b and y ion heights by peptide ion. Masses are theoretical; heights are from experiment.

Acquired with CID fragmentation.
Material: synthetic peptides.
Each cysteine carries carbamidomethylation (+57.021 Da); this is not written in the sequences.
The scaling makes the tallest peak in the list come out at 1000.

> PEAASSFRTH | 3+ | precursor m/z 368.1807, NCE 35
129.07 ... 20 = y2^2
156.08 ... 240 = y1
227.10 ... 330 = b2
257.12 ... 60 = y2
280.65 ... 90 = y4^2
298.14 ... 80 = b3
324.17 ... 140 = y5^2
403.20 ... 250 = y7^2
413.23 ... 160 = y3
423.71 ... 120 = b8^2
438.72 ... 1000 = y8^2
456.21 ... 40 = b5
474.23 ... 150 = b9^2
503.24 ... 400 = y9^2
543.24 ... 40 = b6
560.29 ... 170 = y4
647.33 ... 110 = y5
734.36 ... 130 = y6
805.40 ... 40 = y7

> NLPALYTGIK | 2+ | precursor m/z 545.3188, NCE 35
228.13 ... 210 = b2
431.76 ... 570 = y8^2
488.30 ... 20 = y9^2
509.31 ... 30 = b5
581.33 ... 20 = y5
862.50 ... 1000 = y8
943.52 ... 20 = b9

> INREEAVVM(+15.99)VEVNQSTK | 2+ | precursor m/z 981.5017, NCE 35
575.79 ... 100 = y10^2
577.29 ... 300 = y5
642.32 ... 400 = b5
676.36 ... 400 = y6
713.36 ... 100 = b6
789.89 ... 200 = y14^2
805.41 ... 500 = y7
812.43 ... 600 = b7
904.47 ... 300 = y8
908.45 ... 300 = b16^2
911.49 ... 1000 = b8
924.96 ... 100 = y16^2
1051.51 ... 300 = y9
1058.53 ... 200 = b9
1150.58 ... 300 = y10
1157.60 ... 300 = b10
1249.65 ... 100 = y11
1286.64 ... 500 = b11
1320.68 ... 200 = y12
1385.71 ... 400 = b12
1627.81 ... 200 = b14